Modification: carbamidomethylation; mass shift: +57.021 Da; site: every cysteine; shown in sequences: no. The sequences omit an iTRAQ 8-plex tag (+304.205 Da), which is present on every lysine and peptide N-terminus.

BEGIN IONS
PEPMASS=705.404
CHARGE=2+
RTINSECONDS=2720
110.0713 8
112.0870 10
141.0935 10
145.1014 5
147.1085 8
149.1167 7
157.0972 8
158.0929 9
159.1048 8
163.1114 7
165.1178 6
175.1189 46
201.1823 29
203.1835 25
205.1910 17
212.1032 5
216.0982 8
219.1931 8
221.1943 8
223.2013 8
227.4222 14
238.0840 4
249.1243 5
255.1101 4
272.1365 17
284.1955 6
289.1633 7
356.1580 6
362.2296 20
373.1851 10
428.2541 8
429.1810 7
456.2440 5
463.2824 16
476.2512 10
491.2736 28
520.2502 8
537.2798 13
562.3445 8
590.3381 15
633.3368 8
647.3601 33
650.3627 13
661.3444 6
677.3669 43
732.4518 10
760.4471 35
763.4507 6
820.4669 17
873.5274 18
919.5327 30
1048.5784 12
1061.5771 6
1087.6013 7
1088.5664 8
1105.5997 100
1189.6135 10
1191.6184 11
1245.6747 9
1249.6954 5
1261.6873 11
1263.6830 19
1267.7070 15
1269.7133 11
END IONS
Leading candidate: GEVGLLFTNR
Confidence in the match: confident
Also possible: none found
Theoretical neutral mass: 1408.7981 Da
Intensity explained: 48%
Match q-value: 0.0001
Neutral mass: 1408.793 Da
Order taken from the database: F7-T8
Peak identities: 112.09 -> imm(R-NH3), 157.10 -> int VG, 158.09 -> y1-NH3, 175.12 -> y1, 216.10 -> int TN, 249.12 -> int FT, 272.14 -> y2-NH3, 284.20 -> int GLL, 289.16 -> y2, 362.23 -> b1, 373.19 -> y3-NH3, 463.28 -> a2, 476.25 -> int LFTN, 491.27 -> b2, 520.25 -> y4-NH3, 537.28 -> y4, 562.34 -> a3, 590.34 -> b3, 633.34 -> y5-NH3, 647.36 -> b4, 650.36 -> y5, 732.45 -> a5, 760.45 -> b5, 763.45 -> y6, 820.47 -> y7, 873.53 -> b6, 919.53 -> y8, 1048.58 -> y9

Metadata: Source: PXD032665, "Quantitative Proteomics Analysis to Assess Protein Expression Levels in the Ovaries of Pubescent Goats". This sample is of Capra hircus origin. Sample details: strain: Anhui white goat; material: ovary; itraq mix: prepubertal and pubertal ovaries. Protease used: trypsin. Which instrument? Q Exactive HF.